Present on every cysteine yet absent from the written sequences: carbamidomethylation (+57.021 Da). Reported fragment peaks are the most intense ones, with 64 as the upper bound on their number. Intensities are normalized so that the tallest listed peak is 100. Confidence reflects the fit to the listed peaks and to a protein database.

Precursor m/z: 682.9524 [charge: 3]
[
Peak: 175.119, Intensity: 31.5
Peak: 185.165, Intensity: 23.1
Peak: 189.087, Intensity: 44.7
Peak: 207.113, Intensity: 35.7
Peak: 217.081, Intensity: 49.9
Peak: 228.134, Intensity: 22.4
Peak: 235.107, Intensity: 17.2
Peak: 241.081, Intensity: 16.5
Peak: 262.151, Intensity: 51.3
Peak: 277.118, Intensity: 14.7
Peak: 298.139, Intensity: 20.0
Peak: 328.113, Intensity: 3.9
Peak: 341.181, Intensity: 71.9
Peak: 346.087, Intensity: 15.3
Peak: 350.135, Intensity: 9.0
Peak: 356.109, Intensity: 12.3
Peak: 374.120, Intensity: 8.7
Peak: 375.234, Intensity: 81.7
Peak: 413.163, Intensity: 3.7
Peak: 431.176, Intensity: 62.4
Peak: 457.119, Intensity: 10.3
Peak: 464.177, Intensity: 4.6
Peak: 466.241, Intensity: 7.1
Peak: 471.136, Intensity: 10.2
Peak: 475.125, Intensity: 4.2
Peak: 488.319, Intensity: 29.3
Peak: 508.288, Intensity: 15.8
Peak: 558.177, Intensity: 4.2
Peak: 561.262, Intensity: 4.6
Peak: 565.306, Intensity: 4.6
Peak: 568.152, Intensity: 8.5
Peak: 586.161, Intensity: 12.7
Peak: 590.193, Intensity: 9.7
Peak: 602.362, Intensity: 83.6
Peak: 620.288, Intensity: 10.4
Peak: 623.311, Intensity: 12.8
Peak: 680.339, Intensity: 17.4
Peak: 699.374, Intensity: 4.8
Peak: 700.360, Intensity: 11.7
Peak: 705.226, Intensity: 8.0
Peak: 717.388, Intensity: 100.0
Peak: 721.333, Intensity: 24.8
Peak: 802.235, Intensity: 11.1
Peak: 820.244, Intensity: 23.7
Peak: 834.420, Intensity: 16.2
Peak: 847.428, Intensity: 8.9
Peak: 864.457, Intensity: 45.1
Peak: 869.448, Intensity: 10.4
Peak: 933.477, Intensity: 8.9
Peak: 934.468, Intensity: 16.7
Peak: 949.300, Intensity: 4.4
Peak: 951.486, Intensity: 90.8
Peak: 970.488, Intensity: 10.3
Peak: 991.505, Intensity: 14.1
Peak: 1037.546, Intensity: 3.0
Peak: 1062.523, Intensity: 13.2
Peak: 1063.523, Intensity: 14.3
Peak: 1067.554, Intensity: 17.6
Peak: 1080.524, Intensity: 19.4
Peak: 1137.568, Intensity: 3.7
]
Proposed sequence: SEEEDDDFESFDNIISR [0.99]
PTMs: none; Calculated mass: 2045.8338 Da; Intensity explained: 68%; Protein match: Complement C3 isoform X1 (LOC106564830, A0A1S3L7F1); Species: Salmo salar; Order not shown by the fragments: S1-E2, E3-D5
What each peak is: 175.119 (y1) | 189.087 (a2) | 207.113 (internal SF-CO) | 217.081 (b2) | 228.134 (internal NI) | 235.107 (internal SF) | 262.151 (y2) | 277.118 (internal FE) | 328.113 (b3-H2O) | 346.087 (internal DDD) | 350.135 (internal SFD) | 356.109 (internal EED-H2O) | 374.120 (internal EED) | 375.234 (y3) | 464.177 (internal SFDN) | 488.319 (y4) | 590.193 (b5) | 602.362 (y5) | 699.374 (y6-H2O) | 700.360 (y6-NH3) | 705.226 (b6) | 717.388 (y6) | 802.235 (b7-H2O) | 820.244 (b7) | 847.428 (y7-NH3) | 864.457 (y7) | 933.477 (y8-H2O) | 934.468 (y8-NH3) | 949.300 (b8-H2O) | 951.486 (y8) | 1062.523 (y9-H2O) | 1063.523 (y9-H2O+i) | 1080.524 (y9)

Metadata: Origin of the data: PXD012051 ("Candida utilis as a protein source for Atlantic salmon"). In terms of species, the sample is from Salmo salar. Experimental condition: material: blood plasma. The peptides come from proteins digested with trypsin. The spectra were recorded on Q Exactive.